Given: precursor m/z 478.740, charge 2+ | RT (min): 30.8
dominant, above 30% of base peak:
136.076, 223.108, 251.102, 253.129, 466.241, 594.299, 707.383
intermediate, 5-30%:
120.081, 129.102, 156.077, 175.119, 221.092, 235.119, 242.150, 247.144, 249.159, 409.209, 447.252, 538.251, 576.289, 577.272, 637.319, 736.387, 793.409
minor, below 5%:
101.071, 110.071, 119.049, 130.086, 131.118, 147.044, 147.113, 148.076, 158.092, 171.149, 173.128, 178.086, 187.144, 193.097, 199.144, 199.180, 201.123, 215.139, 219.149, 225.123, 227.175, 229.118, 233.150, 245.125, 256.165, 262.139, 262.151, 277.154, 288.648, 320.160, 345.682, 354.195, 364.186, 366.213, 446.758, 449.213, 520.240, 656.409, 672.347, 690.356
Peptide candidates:
- YGVVEFDK (99%)
Calculated mass: 955.4651 Da; Share of listed intensity explained: 20%; Backbone bonds with an ion: 7 of 7; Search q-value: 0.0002; Observed mass: 955.465 Da; Residues the ladder does not order: none
Peaks accounted for:
136.076  imm. Y
793.409  y7
637.319  y5
221.092  b2
409.209  y3
538.251  y4
736.387  y6
129.102  y1-H2O
120.081  imm. F
193.097  a2
147.113  y1
262.139  y2
520.240  y4-H2O
320.160  b3
130.086  y1-NH3

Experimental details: The proteins were cleaved with trypsin. MS2 spectra: HCD, acquired on Orbitrap Exploris 480.